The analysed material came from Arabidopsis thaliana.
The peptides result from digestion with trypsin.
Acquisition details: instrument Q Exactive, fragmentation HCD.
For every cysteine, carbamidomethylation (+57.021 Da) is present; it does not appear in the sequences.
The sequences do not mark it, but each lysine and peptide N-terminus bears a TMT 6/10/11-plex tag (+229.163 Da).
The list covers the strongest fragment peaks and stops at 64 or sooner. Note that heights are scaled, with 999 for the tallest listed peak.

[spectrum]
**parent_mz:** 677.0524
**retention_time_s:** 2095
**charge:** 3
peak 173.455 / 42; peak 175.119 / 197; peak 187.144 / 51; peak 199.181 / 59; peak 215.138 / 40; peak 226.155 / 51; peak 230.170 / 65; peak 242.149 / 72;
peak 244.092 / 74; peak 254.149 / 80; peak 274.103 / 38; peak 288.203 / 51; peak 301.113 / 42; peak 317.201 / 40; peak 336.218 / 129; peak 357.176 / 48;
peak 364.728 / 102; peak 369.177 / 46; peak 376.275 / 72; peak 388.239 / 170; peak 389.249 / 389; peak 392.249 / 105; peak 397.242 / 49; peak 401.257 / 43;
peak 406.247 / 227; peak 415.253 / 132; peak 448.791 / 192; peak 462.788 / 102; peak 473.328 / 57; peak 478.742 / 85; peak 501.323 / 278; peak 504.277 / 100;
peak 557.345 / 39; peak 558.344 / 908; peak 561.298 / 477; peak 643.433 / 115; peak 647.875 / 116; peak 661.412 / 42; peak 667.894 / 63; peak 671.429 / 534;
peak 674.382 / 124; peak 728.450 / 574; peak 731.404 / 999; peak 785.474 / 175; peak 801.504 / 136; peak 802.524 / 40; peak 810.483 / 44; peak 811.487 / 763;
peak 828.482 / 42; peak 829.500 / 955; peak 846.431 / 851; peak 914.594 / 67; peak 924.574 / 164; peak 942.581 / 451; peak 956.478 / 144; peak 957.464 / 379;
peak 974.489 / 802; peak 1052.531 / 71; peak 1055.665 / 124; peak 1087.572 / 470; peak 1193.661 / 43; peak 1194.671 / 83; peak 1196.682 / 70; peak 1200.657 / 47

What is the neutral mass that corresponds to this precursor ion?
Mass (neutral) 2028.135 Da, computed as (m/z − 1.00728) × 3.

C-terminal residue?
Arginine (R).

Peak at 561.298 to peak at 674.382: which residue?
Spacing 113.084 -> leucine or isoleucine (L/I), residue mass 113.084.

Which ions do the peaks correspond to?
{"y1": 175.119, "internal-TL-CO": 187.144, "internal-TL": 215.138, "intact tag": 230.170, "internal-LQ": 242.149, "internal-QD": 244.092, "internal-GDT": 274.103, "y2": 288.203, "internal-QDG": 301.113, "b1": 317.201, "internal-LQD": 357.176, "b2": 388.239, "y3": 389.249, "a3": 473.328, "y9-H2O++": 478.742, "b3": 501.323, "y4": 504.277, "b4": 558.344, "y5": 561.298, "a5": 643.433, "b5": 671.429, "y6": 674.382, "b6": 728.450, "y7": 731.404, "a7": 801.504, "b7-H2O": 811.487, "b7": 829.500, "y8": 846.431, "b8-H2O": 924.574, "b8": 942.581, "y9-H2O": 956.478, "y9-NH3": 957.464, "y9": 974.489, "b9": 1055.665, "y10": 1087.572, "y11": 1200.657}

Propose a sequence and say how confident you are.
SAIGIGTLLQDGLGDTIR
Reliability: very strong, 99%